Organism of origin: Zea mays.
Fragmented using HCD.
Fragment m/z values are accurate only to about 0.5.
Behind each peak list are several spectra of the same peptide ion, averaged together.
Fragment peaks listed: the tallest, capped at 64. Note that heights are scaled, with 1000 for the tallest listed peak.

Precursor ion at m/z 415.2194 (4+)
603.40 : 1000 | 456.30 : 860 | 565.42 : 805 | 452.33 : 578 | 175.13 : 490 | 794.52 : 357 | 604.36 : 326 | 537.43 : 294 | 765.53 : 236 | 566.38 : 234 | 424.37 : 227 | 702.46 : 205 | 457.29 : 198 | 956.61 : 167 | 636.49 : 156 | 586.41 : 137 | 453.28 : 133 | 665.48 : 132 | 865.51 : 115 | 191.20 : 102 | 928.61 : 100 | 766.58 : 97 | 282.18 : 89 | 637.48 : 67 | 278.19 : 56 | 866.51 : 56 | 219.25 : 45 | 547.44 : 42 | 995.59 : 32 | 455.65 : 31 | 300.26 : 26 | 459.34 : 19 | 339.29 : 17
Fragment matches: y1 175.13, b3++ 191.20, a4 or y7-H2O++ 424.37, b4 452.33, b4 13C 453.28, y12+++ 455.65, y4 456.30, y4 13C 457.29, a5 537.43, b5 565.42, b5 13C 566.38, y5-NH3 586.41, y5 603.40, y5 13C 604.36, a6 or b11-H2O++ 636.49, y6 702.46, a7 765.53, y7 865.51, y7 13C 866.51, a8 928.61, b8 956.61
Suggested sequence: RHSAIVEYVFSGHR
How sure: secure
Intensity explained: 87%